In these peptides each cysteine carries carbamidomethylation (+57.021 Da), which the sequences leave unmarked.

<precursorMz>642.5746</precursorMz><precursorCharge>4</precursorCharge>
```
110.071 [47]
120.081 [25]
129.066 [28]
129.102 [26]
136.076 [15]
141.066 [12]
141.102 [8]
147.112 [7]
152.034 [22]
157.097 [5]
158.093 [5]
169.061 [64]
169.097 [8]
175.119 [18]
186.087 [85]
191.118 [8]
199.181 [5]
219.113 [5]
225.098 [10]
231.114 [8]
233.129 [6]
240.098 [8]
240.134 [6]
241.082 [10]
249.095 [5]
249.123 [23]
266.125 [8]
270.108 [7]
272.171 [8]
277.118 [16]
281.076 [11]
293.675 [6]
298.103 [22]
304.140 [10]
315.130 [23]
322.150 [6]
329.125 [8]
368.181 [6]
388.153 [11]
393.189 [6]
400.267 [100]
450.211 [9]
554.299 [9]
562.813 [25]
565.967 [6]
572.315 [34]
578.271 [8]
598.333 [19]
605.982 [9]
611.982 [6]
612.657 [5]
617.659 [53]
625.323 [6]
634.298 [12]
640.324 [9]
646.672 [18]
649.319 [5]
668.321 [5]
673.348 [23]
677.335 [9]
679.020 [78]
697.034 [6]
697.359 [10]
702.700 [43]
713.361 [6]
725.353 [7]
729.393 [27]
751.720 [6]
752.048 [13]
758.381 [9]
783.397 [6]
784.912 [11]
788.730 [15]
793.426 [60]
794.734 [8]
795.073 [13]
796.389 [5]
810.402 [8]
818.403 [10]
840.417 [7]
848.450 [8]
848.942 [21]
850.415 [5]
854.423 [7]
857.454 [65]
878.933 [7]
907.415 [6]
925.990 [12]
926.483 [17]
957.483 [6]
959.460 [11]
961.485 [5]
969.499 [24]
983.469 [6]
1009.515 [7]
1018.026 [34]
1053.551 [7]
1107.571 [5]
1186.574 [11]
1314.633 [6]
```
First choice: GQEFAPSHQQVYAPLRADGDKPR, 99%
Calculated monoisotopic mass: 2566.2677 Da
Error: +0.6 ppm
Intensity explained: 73%
Bond coverage: 16 of 22
Residues whose order the peaks leave open: G1-Q2, V11-Y12, P14-R16, A17-D18, G19-D20
What each peak is:
  175.12 y1 +R
  272.17 y2 +P
  400.27 y3 +K
  572.32 y5 +GD
  758.38 y7 +AD
  562.81 y10^2+ +PLR
  598.33 y11^2+ +A
  729.39 y13^2+ +VY
  793.43 y14^2+ +Q
  857.45 y15^2+ +Q
  925.99 y16^2+ +H
  617.66 y16^3+
  969.50 y17^2+ +S
  646.67 y17^3+
  1018.03 y18^2+ +P
  679.02 y18^3+
  1053.55 y19^2+ +A
  702.70 y19^3+
  751.72 y20^3+ +F
  794.73 y21^3+ +E
  186.09 b2 +GQ
  315.13 b3 +E
  554.30 y5-18
  784.91 y14-17^2+
  848.45 y15-18^2+
  848.94 y15-17^2+
  1009.52 y18-17^2+
  169.06 b2-17
  298.10 b3-17
  818.40 b15-18^2+
  158.09 a2
  141.10 int AP-28
  169.10 int AP
  191.12 int FA-28
  219.11 int FA
  225.10 int SH
  249.12 int EF-28
  266.13 int HQ
  277.12 int EF
  304.14 int PSH-18
  322.15 int PSH
  393.19 int APSH
  450.21 int PSHQ
  578.27 int PSHQQ
  677.34 int PSHQQV
  110.07 imm H
  120.08 imm F
  136.08 imm Y
  752.05 y20^3+ iso1
  795.07 y21^3+ iso1
  926.48 y16^2+ iso1

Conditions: Recorded for this sample: run type: standard. Method used for fragmentation: HCD. Sample: chemically synthesised peptides.